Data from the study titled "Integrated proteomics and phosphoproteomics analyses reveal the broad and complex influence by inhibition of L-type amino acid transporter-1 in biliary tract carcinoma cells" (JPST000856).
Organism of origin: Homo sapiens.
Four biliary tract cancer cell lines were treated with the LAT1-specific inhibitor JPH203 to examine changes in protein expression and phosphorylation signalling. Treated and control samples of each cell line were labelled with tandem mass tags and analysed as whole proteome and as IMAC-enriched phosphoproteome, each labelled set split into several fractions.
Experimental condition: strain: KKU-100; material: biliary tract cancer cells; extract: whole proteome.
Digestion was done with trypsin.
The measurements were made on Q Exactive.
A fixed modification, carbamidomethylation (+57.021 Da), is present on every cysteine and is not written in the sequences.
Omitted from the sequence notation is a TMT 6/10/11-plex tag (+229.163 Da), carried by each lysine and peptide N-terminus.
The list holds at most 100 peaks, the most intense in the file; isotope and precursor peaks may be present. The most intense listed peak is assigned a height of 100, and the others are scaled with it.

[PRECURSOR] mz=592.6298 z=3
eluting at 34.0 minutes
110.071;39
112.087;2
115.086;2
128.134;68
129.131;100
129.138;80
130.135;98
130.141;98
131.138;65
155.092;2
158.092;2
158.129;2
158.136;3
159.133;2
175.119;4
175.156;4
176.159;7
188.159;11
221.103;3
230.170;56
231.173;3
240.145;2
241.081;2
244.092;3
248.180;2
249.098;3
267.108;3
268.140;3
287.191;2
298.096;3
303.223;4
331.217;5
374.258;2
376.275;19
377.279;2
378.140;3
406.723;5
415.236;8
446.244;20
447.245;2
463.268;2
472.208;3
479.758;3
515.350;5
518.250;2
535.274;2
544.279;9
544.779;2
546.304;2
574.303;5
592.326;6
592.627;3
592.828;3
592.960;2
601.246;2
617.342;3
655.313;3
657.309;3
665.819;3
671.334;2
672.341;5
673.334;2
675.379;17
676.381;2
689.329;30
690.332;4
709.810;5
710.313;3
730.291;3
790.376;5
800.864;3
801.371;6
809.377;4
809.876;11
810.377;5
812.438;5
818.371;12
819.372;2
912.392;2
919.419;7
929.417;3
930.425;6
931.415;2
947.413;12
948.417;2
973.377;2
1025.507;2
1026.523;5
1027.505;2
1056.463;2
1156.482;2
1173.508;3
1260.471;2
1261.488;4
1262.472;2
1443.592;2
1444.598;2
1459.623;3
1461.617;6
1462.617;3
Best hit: TDQDEEHCRK (confidence 99%)
Modifications: only the fixed ones
Bond coverage: 7 of 9
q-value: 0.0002
Protein: Proteasomal ubiquitin receptor ADRM1 (ADRM1, Q16186)
Location: 114-123
Observed mass: 1774.868 Da
Stretches of unproven order: H7-R9
Fragment assignments: 129.131 reporter, 130.135 reporter, 130.141 reporter, 129.138 reporter, 128.134 reporter, 131.138 reporter, 230.170 tag ion, 110.071 imm(H), 689.329 b(4), 446.244 b(2), 376.275 y(1), 675.379 y(3)-17, 818.371 b(5), 947.413 b(6), 544.279 y(6)(2+), 415.236 y(4)(2+), 919.419 a(6), 331.217 b(1), 406.723 y(4)-17(2+), 574.303 b(3), 790.376 a(5), 515.350 y(2)-17, 812.438 y(4)-17, 690.332 b(4)+i, 303.223 a(1), 592.627 p(3+), 298.096 internal-HC, 249.098 internal-EH-18, 665.819 y(8)(2+), 479.758 y(5)(2+), 244.092 internal-DQ, 267.108 internal-EH, 657.309 y(8)-17(2+), 231.173 tag ion+i, 544.779 y(6)(2+)+i, 377.279 y(1)+i, 948.417 b(6)+i, 676.381 y(3)-17+i, 819.372 b(5)+i, 112.087 imm(R-17), 535.274 y(6)-18(2+), 447.245 b(2)+i, 592.960 p(3+)+i, 546.304 a(3)